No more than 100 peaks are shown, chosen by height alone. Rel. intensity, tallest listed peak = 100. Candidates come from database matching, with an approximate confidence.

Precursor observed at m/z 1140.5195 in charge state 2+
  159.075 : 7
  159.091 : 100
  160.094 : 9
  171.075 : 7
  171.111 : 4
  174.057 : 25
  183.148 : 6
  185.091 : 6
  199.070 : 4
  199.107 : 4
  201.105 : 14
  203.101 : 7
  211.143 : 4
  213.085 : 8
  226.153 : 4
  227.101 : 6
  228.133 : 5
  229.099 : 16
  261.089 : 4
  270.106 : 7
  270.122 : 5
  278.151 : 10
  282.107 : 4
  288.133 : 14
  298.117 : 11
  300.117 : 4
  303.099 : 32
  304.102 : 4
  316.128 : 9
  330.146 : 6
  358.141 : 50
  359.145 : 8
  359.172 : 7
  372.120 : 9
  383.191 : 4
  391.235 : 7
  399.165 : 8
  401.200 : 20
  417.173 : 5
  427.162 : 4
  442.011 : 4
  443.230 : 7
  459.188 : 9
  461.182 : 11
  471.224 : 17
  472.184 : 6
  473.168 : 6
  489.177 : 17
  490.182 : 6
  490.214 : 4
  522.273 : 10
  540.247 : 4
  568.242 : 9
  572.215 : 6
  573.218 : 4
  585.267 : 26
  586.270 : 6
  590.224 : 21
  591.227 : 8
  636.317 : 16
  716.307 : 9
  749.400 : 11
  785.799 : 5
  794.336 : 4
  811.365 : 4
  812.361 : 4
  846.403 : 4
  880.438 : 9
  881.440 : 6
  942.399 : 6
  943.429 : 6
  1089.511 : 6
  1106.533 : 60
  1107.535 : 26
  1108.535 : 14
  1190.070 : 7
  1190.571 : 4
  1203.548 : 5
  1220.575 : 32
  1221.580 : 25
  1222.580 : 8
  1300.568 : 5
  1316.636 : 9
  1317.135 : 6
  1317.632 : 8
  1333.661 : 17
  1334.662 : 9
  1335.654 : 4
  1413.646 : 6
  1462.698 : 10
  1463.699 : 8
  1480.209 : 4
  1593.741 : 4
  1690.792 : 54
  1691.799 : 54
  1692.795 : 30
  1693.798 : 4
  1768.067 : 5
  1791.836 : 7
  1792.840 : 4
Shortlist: {"[Acetyl]-MEWTPMEINPEMLNMLMK": "almost certain"}
Modified residues: acetylation on the N-terminus
Elemental formula: C99H158N22O29S5
Calculated monoisotopic mass: 2279.0169 Da
Precursor mass error: +3.3 ppm
Matched intensity: 83%
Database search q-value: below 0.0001
Protein: Ubiquitin carboxyl-terminal hydrolase (UCHL1, A0A671YXK2)
Residues: 1-18
Stretches of unproven order: P10-E11, M17-K18
Fragment assignments:
* 278.151 = y2+ +MK
* 391.235 = y3+ +L
* 522.273 = y4+ +M
* 636.317 = y5+ +N
* 749.400 = y6+ +L
* 880.438 = y7+ +M
* 1106.533 = y9+ +PE
* 1220.575 = y10+ +N
* 1333.661 = y11+ +I
* 1462.698 = y12+ +E
* 1593.741 = y13+ +M
* 1690.792 = y14+ +P
* 1791.836 = y15+ +T
* 174.057 = b1+ +[Acetyl]-M
* 303.099 = b2+ +E
* 489.177 = b3+ +W
* 590.224 = b4+ +T
* 1089.511 = y9-NH3+
* 1203.548 = y10-NH3+
* 1316.636 = y11-NH3+
* 572.215 = b4-H2O+
* 461.182 = a3+
* 171.111 = TP-CO internal
* 199.107 = TP internal
* 201.105 = PM-CO internal
* 227.101 = PE internal
* 228.133 = IN internal
* 229.099 = PM internal
* 261.089 = ME internal
* 270.122 = WT-H2O internal
* 288.133 = WT internal
* 298.117 = EW-H2O internal
* 316.128 = EW internal
* 330.146 = TPM internal
* 358.141 = PME internal
* 359.172 = MLN internal
* 399.165 = EWT-H2O internal
* 417.173 = EWT internal
* 459.188 = TPME internal
* 471.224 = PMEI internal
* 472.184 = NPEM internal
* 490.214 = MLNM internal
* 585.267 = PMEIN internal
* 716.307 = PEMLNM internal
* 159.091 = imm W
* 160.094 = imm W M+1
* 304.102 = b2+ M+1
* 359.145 = PME internal M+1
* 490.182 = b3+ M+1
* 573.218 = b4-H2O+ M+1
* 586.270 = PMEIN internal M+1
* 591.227 = b4+ M+1
* 881.440 = y7+ M+1
* 1107.535 = y9+ M+1
* 1108.535 = y9+ M+2
* 1221.580 = y10+ M+1
* 1222.580 = y10+ M+2
* 1317.632 = y11-NH3+ M+1
* 1334.662 = y11+ M+1
* 1335.654 = y11+ M+2
* 1463.699 = y12+ M+1
* 1691.799 = y14+ M+1
* 1692.795 = y14+ M+2
* 1693.798 = y14+ M+3
* 1792.840 = y15+ M+1

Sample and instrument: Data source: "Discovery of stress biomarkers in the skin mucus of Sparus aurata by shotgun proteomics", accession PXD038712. The sample comes from Sparus aurata. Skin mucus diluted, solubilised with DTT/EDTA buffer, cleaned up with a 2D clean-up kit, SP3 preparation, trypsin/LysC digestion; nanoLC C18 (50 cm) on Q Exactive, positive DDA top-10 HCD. The sample: material: skin mucus; treatment: hypoxia. Digestion enzyme: trypsin. The peptides were measured on Q Exactive.